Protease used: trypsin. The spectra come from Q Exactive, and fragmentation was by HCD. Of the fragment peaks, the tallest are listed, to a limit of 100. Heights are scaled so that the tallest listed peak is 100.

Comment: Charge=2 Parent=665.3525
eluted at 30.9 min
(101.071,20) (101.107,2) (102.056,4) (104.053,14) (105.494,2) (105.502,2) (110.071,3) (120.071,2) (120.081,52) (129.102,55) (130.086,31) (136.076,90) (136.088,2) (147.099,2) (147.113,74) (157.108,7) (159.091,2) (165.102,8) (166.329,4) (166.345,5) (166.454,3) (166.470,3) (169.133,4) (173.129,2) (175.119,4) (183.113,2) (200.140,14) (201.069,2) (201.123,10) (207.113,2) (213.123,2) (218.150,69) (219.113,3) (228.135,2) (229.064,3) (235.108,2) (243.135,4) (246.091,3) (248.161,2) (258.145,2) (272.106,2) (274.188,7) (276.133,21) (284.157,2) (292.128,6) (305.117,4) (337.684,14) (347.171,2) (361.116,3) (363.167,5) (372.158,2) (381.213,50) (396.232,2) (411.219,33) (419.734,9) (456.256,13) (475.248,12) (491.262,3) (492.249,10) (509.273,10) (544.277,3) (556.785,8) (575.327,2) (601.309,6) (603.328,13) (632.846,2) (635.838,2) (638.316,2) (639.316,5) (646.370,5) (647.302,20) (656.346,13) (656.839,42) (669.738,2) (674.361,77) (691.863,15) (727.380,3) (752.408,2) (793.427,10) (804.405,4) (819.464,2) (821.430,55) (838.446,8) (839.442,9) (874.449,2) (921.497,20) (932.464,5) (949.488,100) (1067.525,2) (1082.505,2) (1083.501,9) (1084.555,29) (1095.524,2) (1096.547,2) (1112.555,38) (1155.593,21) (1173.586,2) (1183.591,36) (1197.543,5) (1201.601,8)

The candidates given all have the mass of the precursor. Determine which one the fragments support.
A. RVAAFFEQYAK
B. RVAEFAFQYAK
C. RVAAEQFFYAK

Select B (RVAEFAFQYAK).

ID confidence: 0.99
Identified fragments:
101.071 → Q immonium
101.107 → K immonium
102.056 → E immonium
120.081 → F immonium
129.102 → y1-H2O
130.086 → y1-NH3
136.076 → Y immonium
147.113 → y1
200.140 → y2-H2O
201.123 → y2-NH3
207.113 → internal YA-CO
218.150 → y2
219.113 → internal FA
235.108 → internal YA
276.133 → internal FQ
292.128 → internal QY
337.684 → b6^2+
347.171 → internal AFQ
363.167 → internal QYA
381.213 → y3
411.219 → b7^2+
456.256 → b4
475.248 → b8^2+
491.262 → y4-H2O
492.249 → y4-NH3
509.273 → y4
556.785 → b9^2+
575.327 → a5
603.328 → b5
639.316 → y5-NH3
646.370 → a6
656.346 → y5
656.839 → p-NH3^2+
674.361 → b6
727.380 → y6
804.405 → b7-NH3
821.430 → b7
874.449 → y7
921.497 → a8
932.464 → b8-NH3
949.488 → b8
1084.555 → a9
1095.524 → b9-NH3
1112.555 → b9
1155.593 → y10-H2O
1173.586 → y10
1183.591 → b10